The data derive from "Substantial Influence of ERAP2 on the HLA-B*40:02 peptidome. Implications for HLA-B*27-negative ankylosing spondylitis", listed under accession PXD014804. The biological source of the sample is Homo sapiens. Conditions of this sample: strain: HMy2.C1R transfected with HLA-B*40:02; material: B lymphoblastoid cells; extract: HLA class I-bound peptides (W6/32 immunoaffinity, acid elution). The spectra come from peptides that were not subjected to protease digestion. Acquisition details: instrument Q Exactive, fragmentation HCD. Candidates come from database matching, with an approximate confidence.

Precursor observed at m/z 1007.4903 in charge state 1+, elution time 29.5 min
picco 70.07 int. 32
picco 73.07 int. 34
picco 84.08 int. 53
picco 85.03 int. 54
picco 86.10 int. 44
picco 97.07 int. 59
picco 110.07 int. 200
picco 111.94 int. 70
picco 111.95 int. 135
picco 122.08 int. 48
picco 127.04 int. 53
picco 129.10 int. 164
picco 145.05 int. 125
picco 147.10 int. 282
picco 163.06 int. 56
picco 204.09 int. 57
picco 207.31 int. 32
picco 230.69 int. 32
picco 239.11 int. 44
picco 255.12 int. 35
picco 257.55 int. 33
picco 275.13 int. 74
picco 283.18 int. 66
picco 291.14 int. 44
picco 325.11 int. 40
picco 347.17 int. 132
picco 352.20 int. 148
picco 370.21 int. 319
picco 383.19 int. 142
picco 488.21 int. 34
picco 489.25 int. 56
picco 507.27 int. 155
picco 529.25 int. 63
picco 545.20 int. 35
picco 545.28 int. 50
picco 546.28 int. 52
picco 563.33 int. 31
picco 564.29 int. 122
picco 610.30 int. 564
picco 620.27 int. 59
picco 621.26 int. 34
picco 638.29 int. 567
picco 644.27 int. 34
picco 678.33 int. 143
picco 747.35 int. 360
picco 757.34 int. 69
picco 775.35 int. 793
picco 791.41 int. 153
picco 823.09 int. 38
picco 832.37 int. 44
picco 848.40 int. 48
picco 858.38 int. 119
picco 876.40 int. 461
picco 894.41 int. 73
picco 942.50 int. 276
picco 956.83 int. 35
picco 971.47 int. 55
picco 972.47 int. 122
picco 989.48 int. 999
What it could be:
1. SELNGHHTL 99%
Modified residues: none | Calculated mass: 1006.4832 Da | Explained intensity: 68% | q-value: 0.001 | Organism: Homo sapiens | Observed mass: 1006.483 Da
Fragment annotation:
picco 70.07 int. 32 (unknown)
picco 73.07 int. 34 (unknown)
picco 84.08 int. 53 (unknown)
picco 85.03 int. 54 (unknown)
picco 86.10 int. 44 (Imm-L/I)
picco 97.07 int. 59 (unknown)
picco 110.07 int. 200 (Imm-H)
picco 111.94 int. 70 (unknown)
picco 111.95 int. 135 (unknown)
picco 122.08 int. 48 (unknown)
picco 127.04 int. 53 (unknown)
picco 129.10 int. 164 (unknown)
picco 145.05 int. 125 (unknown)
picco 147.10 int. 282 (unknown)
picco 163.06 int. 56 (unknown)
picco 204.09 int. 57 (unknown)
picco 207.31 int. 32 (unknown)
picco 230.69 int. 32 (unknown)
picco 239.11 int. 44 (int. HT)
picco 255.12 int. 35 (unknown)
picco 257.55 int. 33 (unknown)
picco 275.13 int. 74 (int. HH)
picco 283.18 int. 66 (unknown)
picco 291.14 int. 44 (unknown)
picco 325.11 int. 40 (unknown)
picco 347.17 int. 132 (unknown)
picco 352.20 int. 148 (y3-H2O)
picco 370.21 int. 319 (y3)
picco 383.19 int. 142 (unknown)
picco 488.21 int. 34 (unknown)
picco 489.25 int. 56 (y4-H2O)
picco 507.27 int. 155 (y4)
picco 529.25 int. 63 (unknown)
picco 545.20 int. 35 (unknown)
picco 545.28 int. 50 (unknown)
picco 546.28 int. 52 (y5-H2O)
picco 563.33 int. 31 (unknown)
picco 564.29 int. 122 (y5)
picco 610.30 int. 564 (a6)
picco 620.27 int. 59 (b6-H2O)
picco 621.26 int. 34 (b6-NH3)
picco 638.29 int. 567 (b6)
picco 644.27 int. 34 (unknown)
picco 678.33 int. 143 (y6)
picco 747.35 int. 360 (a7)
picco 757.34 int. 69 (b7-H2O)
picco 775.35 int. 793 (b7)
picco 791.41 int. 153 (y7)
picco 823.09 int. 38 (unknown)
picco 832.37 int. 44 (unknown)
picco 848.40 int. 48 (a8)
picco 858.38 int. 119 (b8-H2O)
picco 876.40 int. 461 (b8)
picco 894.41 int. 73 (unknown)
picco 942.50 int. 276 (unknown)
picco 956.83 int. 35 (unknown)
picco 971.47 int. 55 (unknown)
picco 972.47 int. 122 (unknown)
picco 989.48 int. 999 (p-H2O)